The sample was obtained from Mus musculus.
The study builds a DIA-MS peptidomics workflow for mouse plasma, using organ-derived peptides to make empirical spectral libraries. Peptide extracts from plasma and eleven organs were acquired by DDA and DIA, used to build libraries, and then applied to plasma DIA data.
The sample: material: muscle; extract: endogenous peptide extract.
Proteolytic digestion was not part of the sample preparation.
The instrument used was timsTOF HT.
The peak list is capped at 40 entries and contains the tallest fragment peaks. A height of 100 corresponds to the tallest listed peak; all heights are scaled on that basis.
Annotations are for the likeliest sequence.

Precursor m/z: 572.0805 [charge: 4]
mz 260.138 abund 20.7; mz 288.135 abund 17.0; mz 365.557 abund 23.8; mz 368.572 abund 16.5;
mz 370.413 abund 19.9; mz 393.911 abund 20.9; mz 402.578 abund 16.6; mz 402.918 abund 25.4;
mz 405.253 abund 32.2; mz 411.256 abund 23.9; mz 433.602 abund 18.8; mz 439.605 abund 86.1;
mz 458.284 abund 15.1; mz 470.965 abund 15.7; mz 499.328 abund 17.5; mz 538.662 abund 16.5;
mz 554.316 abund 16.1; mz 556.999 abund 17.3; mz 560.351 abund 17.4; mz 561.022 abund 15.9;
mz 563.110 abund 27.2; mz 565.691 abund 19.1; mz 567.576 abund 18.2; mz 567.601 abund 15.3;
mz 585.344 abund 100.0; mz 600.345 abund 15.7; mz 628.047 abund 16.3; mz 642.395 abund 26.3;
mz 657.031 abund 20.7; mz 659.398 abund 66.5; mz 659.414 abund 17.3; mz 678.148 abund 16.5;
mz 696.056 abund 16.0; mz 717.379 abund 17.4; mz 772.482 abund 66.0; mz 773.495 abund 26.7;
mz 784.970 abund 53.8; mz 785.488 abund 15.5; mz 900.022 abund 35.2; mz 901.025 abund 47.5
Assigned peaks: y5+ (659.398), y6+ +L (772.482), y10++ (585.344), y12+++ +KL (470.965), y14++ +GT (784.970), y16++ +MV (900.022), y16+++ (600.345), y18+++ +TW (696.056), y19++++ +K (554.316), b6+ (717.379), p-H2O++++ (567.576)
Peptide: AKTWMVGTKLPNSVLGRIWK (highly likely)
Monoisotopic mass: 2284.2878 Da; Error: +2.2 ppm; Matched intensity: 39%; Cleavages seen: 8 of 19; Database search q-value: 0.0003; Neutral mass: 2284.293 Da; Order taken from the database: T3-W4, M5-V6, G7-T8, K9-L10, P11-V14, G16-K20